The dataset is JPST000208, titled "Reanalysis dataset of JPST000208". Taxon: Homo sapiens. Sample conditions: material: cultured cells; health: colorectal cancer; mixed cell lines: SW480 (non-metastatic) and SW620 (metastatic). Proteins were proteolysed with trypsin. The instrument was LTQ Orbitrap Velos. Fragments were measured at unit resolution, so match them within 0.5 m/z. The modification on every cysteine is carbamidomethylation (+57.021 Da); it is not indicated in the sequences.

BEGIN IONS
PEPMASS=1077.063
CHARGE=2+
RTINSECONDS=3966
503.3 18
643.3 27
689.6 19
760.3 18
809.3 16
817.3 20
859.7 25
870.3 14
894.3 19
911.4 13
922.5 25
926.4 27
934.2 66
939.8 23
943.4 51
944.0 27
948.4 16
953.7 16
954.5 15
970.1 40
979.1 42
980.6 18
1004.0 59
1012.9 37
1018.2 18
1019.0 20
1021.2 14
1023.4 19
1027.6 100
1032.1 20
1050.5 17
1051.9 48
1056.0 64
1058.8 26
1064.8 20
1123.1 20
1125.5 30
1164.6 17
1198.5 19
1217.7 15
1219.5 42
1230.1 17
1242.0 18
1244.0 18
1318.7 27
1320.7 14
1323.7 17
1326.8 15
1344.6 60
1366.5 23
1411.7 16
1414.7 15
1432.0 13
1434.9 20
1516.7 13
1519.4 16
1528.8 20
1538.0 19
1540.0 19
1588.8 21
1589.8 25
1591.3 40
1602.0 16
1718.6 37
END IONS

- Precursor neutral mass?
  2152.111 Da = 2 × (m/z − 1.00728).

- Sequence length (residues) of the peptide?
  It has 19 residues.

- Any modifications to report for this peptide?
  Modifications to report: none.

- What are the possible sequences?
  VPAPSIEDICHVLSTVCKK (99%)

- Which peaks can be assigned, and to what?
  b(8) 809.3; b(9) 922.5; y(8) 934.2; y(16)^2 943.4; y(17)-H2O^2 970.1; y(17)^2 979.1; b(18)^2 1004.0; y(18)^2 1027.6; b(11) 1219.5; b(12) 1318.7; y(11) 1344.6; y(13) 1588.8; y(13)+i 1589.8; b(16) 1718.6

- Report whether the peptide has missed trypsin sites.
  Uncut after K18; total 1.

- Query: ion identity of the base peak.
  Ion y(18)^2 is the peak at m/z 1027.6: the last 18 residues (PAPSIEDICHVLSTVCKK), charge 2+.

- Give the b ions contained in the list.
  b8, b9, b11, b12, b16 and b18.

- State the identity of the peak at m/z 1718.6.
  m/z 1718.6 is b(16): the first 16 residues (VPAPSIEDICHVLSTV), charge 1+.